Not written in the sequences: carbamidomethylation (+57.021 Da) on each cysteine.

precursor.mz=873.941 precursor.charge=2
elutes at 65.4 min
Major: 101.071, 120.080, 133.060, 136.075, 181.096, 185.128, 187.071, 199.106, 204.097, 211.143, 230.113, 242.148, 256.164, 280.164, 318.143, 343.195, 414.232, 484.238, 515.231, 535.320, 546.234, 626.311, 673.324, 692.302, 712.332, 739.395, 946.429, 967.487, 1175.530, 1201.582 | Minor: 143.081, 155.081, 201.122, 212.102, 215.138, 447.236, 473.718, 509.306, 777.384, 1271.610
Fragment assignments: [(136.075, "Imm-Y"), (133.060, "y1"), (204.097, "y2"), (484.238, "internal PTVGE"), (739.395, "b8"), (101.071, "Imm-Q"), (535.320, "b6-H2O"), (187.071, "y2-NH3"), (692.302, "internal PMYATQ"), (967.487, "b10"), (1201.582, "b12"), (343.195, "internal TQL"), (256.164, "b3"), (414.232, "internal ATQL"), (143.081, "b2")]
Best hit: AALPTVGEPMYATQLAN, 90%
PTMs: none
Formula: C77H123N19O25S
Calculated monoisotopic mass: 1745.8658 Da
Cleavages seen: 7 of 16
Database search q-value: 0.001
Protein: Talin-2-like (LOC116304195, A0A6P8IU60)
Location: 1027-1043
Observed mass: 1745.867 Da
Termini: one end was not made by the enzyme
Order not shown by the fragments: P4-E8, P9-M10, Y11-A12, T13-L15

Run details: The biological material was derived from Actinia fragacea. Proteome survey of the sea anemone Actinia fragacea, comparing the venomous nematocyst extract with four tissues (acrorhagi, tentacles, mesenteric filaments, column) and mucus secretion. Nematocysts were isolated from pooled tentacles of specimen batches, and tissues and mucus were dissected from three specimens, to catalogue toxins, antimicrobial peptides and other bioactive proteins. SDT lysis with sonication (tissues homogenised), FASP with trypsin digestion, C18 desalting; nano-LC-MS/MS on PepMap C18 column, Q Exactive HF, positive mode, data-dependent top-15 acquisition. Sample conditions: extract: SDT buffer protein extract, trypsin digest. Proteins were proteolysed with trypsin. The measurements were made on Q Exactive HF.